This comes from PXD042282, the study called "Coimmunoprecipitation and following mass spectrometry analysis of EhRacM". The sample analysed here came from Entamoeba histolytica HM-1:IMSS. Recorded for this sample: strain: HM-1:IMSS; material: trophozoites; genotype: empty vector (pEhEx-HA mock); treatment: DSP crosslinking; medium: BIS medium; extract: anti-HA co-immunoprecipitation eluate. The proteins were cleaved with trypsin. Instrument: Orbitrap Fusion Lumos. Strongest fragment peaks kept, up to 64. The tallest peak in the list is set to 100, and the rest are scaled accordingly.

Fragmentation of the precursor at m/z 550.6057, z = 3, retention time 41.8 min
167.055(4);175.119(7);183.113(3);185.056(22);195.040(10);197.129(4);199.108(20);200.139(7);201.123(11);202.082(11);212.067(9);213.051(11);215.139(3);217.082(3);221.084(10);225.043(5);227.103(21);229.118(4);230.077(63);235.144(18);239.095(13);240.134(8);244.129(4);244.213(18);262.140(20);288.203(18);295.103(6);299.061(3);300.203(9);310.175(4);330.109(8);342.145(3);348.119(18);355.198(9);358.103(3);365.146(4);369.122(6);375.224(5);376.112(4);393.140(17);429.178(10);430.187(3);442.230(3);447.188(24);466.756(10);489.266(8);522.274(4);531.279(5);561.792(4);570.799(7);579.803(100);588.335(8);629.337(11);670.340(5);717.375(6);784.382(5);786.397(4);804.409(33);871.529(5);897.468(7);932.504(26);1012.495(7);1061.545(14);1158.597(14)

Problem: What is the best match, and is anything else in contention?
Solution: DNYVPEKSEVNIDK
Reliability: very high

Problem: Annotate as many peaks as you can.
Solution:
* 579.803 = y10 2+
* 230.077 = b2
* 804.409 = y7
* 932.504 = y8
* 227.103 = int(PE)
* 262.140 = y2
* 199.108 = int(PE-CO)
* 393.140 = b3
* 1158.597 = y10
* 1061.545 = y9
* 213.051 = b2-NH3
* 202.082 = a2
* 201.123 = int(EV-CO)
* 629.337 = y11 2+
* 466.756 = y8 2+
* 212.067 = b2-H2O
* 355.198 = int(PEK)
* 588.335 = y5
* 489.266 = y4
* 570.799 = y10-H2O 2+
* 717.375 = y6
* 531.279 = y9 2+
* 670.340 = int(PEKSEV)
* 375.224 = y3
* 786.397 = y7-H2O
* 522.274 = y9-H2O 2+
* 365.146 = a3
* 376.112 = b3-NH3
* 229.118 = int(EV)
* 197.129 = int(VP)
* 244.129 = y2-H2O
* 442.230 = int(PEKS)
* 217.082 = int(SE)

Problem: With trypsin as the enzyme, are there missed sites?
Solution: 1, after K7.

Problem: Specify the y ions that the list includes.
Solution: y2, y3, y4, y5, y6, y7, y8, y9, y10 and y11.

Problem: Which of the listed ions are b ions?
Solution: b2 and b3.

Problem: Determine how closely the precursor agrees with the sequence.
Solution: A theoretical m/z of 550.6054 puts the error at +0.5 ppm.